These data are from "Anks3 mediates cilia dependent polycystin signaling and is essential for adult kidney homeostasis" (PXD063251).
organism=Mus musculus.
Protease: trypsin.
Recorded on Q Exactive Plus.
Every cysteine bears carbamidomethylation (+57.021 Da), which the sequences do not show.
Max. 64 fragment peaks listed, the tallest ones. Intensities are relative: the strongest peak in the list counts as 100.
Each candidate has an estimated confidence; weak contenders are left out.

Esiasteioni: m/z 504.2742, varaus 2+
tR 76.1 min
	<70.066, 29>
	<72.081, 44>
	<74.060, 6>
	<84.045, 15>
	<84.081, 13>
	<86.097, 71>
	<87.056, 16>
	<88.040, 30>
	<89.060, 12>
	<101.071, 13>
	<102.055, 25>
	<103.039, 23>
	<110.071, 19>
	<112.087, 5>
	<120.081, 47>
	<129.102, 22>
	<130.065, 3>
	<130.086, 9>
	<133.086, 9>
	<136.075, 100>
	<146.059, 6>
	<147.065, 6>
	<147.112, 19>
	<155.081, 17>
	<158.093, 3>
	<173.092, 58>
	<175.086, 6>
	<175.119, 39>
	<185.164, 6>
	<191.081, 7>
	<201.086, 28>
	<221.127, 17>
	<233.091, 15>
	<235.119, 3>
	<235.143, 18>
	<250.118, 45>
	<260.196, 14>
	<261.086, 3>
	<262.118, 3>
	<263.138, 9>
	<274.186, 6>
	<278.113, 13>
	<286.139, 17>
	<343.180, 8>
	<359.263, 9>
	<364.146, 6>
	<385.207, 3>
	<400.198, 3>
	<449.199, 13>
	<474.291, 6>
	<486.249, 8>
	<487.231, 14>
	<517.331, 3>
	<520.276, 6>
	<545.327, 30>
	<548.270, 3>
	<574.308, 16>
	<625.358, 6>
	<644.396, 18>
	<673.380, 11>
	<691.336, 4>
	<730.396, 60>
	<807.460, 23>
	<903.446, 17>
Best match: AEYVADVLK - almost certain, 99%
Formula: C46H74N10O15 | Theoretical neutral mass: 1006.5335 Da | Mass error: +0.3 ppm | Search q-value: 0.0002 | Peptide ends: one end was not made by the enzyme
Peak identities:
	<70.066, 29> [?]
	<72.081, 44> [Imm-V]
	<74.060, 6> [?]
	<84.045, 15> [Imm-E-H2O]
	<84.081, 13> [Imm-K-NH3]
	<86.097, 71> [Imm-L/I]
	<87.056, 16> [?]
	<88.040, 30> [Imm-D]
	<89.060, 12> [?]
	<101.071, 13> [?]
	<102.055, 25> [Imm-E]
	<103.039, 23> [?]
	<110.071, 19> [?]
	<112.087, 5> [?]
	<120.081, 47> [?]
	<129.102, 22> [y1-H2O]
	<130.065, 3> [?]
	<130.086, 9> [y1-NH3]
	<133.086, 9> [?]
	<136.075, 100> [Imm-Y]
	<146.059, 6> [?]
	<147.065, 6> [?]
	<147.112, 19> [y1]
	<155.081, 17> [?]
	<158.093, 3> [?]
	<173.092, 58> [a2]
	<175.086, 6> [?]
	<175.119, 39> [?]
	<185.164, 6> [?]
	<191.081, 7> [?]
	<201.086, 28> [b2]
	<221.127, 17> [?]
	<233.091, 15> [?]
	<235.119, 3> [?]
	<235.143, 18> [?]
	<250.118, 45> [?]
	<260.196, 14> [y2]
	<261.086, 3> [?]
	<262.118, 3> [?]
	<263.138, 9> [?]
	<274.186, 6> [?]
	<278.113, 13> [?]
	<286.139, 17> [internal VAD]
	<343.180, 8> [?]
	<359.263, 9> [y3]
	<364.146, 6> [b3]
	<385.207, 3> [internal VADV]
	<400.198, 3> [?]
	<449.199, 13> [internal YVAD]
	<474.291, 6> [y4]
	<486.249, 8> [?]
	<487.231, 14> [?]
	<517.331, 3> [?]
	<520.276, 6> [?]
	<545.327, 30> [y5]
	<548.270, 3> [?]
	<574.308, 16> [?]
	<625.358, 6> [?]
	<644.396, 18> [y6]
	<673.380, 11> [?]
	<691.336, 4> [?]
	<730.396, 60> [?]
	<807.460, 23> [y7]
	<903.446, 17> [?]